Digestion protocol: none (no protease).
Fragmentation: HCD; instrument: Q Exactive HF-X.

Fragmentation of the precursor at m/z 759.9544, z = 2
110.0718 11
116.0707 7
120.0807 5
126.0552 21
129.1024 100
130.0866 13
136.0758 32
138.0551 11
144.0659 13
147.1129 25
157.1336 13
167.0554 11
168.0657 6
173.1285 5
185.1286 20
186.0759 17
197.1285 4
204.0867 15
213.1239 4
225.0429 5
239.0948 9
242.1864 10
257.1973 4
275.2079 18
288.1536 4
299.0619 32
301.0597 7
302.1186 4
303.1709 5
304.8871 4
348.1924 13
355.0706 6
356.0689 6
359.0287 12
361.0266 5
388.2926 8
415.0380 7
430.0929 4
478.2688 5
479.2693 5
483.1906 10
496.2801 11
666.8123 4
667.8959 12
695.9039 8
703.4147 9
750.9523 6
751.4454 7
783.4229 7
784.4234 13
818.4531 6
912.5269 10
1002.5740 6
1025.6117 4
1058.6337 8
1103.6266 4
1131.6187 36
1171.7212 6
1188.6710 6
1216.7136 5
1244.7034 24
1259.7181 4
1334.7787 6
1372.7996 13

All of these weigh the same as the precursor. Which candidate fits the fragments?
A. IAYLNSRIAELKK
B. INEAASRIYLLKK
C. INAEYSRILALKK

Option A: IAYLNSRIAELKK.

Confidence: 99%
Peak annotations: y1-H2O (129.1024), y1-NH3 (130.0866), imm. Y (136.0758), y1 (147.1129), a2 (157.1336), b2 (185.1286), y2-H2O (257.1973), y2 (275.2079), b3 (348.1924), y3 (388.2926), y11(2+) (667.8959), y12(2+) (703.4147), parent-H2O(2+) (750.9523), parent-NH3(2+) (751.4454), b7 (818.4531), b9 (1002.5740), y9 (1058.6337), a10 (1103.6266), b10 (1131.6187), y10 (1171.7212), a11 (1216.7136), b11 (1244.7034), y11 (1334.7787), b12 (1372.7996)